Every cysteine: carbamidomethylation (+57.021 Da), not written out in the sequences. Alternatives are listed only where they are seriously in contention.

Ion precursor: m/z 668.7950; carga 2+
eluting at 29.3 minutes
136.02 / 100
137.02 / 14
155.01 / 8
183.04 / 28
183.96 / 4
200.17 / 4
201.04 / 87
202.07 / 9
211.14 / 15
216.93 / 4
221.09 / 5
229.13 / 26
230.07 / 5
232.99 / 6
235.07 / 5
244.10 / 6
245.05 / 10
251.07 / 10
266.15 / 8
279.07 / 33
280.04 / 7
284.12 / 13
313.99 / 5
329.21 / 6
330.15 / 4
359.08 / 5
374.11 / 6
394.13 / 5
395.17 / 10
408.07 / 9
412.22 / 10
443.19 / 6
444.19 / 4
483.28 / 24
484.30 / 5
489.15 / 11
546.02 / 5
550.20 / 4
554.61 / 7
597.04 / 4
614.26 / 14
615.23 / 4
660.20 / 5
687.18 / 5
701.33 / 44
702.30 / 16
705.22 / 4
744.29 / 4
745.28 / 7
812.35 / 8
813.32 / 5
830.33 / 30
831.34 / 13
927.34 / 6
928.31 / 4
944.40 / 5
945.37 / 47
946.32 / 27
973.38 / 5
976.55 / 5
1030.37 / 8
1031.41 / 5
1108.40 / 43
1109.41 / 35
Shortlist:
1. EVYDESMAQEK(+8.01) 99%
Formula: C49[13C]6H85N11[15N]2O23S
Calculated monoisotopic mass: 1335.5744 Da
Precursor mass error: +0.8 ppm
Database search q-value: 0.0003
Protein match: Protein SNQ2 (SNQ2, P32568)
Taxon: Saccharomyces cerevisiae
Order taken from the database: E1-V2
Fragment annotation:
136.02	imm(Y)
155.01	y1
201.04	a2
211.14	b2-H2O
229.13	b2
266.15	y2-H2O
284.12	y2
374.11	b3-H2O
394.13	y3-H2O
395.17	y3-NH3
412.22	y3
483.28	y4
484.30	y4 iso1
489.15	b4-H2O
614.26	y5
615.23	y5 iso1
701.33	y6
702.30	y6 iso1
705.22	b6-H2O
812.35	y7-H2O
830.33	y7
831.34	y7 iso1
927.34	y8-H2O
945.37	y8
946.32	y8 iso1
1108.40	y9
1109.41	y9 iso1

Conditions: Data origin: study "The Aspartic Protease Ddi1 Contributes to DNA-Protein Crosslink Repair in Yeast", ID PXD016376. The sample material stems from Saccharomyces cerevisiae. The sample: material: chromatin fraction. The enzyme used for digestion was trypsin. For these measurements the instrument was Orbitrap Fusion and fragmentation was done by HCD. Fragment tolerance: 0.5 m/z.